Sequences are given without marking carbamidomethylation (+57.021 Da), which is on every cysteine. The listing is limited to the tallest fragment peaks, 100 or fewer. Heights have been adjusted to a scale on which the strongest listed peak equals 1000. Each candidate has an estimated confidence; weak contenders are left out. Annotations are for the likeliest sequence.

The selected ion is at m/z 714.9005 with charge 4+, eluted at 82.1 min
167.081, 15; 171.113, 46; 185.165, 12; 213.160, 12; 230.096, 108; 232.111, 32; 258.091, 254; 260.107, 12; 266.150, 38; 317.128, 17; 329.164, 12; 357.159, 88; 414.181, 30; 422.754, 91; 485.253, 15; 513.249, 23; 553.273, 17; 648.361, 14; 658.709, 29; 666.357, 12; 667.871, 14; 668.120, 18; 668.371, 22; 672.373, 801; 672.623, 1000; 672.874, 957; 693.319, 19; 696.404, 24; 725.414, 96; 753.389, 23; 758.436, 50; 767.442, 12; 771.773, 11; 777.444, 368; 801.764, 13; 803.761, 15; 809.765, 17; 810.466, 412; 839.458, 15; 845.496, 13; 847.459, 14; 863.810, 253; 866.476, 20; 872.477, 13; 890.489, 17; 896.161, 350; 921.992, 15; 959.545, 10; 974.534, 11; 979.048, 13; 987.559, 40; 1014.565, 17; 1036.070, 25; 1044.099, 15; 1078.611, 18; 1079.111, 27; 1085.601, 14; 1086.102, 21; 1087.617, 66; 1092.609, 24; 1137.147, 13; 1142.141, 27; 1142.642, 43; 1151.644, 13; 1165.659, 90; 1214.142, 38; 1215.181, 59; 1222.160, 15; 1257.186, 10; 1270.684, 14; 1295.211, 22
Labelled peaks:
422.75: y9 2+
987.56: y19 2+
658.71: y19 3+
1044.10: y20 2+
696.40: y20 3+
1087.62: y21 2+
725.41: y21 3+
1137.15: y22 2+
758.44: y22 3+
1165.66: y23 2+
777.44: y23 3+
810.47: y24 3+
1295.21: y25 2+
863.81: y25 3+
896.16: y26 3+
672.37: y26 4+
171.11: b2
1270.68: b25 2+
847.46: b25 3+
979.05: y19-NH3 2+
1078.61: y21-H2O 2+
1079.11: y21-NH3 2+
317.13: int. CVG
357.16: int. VPC
414.18: int. PCVG
513.25: int. PCVGV
672.62: y26 4+ isotope
672.87: y26 4+ 2nd isotope
Proposed peptide: AVPCVGVSIGVERIFSVLEARAAASGLK (fairly high)
PTMs: only the fixed ones; Molecular formula: C126H214N36O37S; Theoretical neutral mass: 2855.5691 Da; Mass error: +1.3 ppm; Bond coverage: 10 of 27; Protein match: histidine--tRNA ligase (HisRS, Q8IQX8)

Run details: The sample comes from Drosophila melanogaster. Recorded for this sample: material: ovary; genotype: transgenic Zucchini-TurboID; treatment: bait: Zucchini-TurboID; extract: streptavidin-enriched biotinylated peptides. Proteins were digested with trypsin. Instrument and fragmentation method: Orbitrap Eclipse, HCD.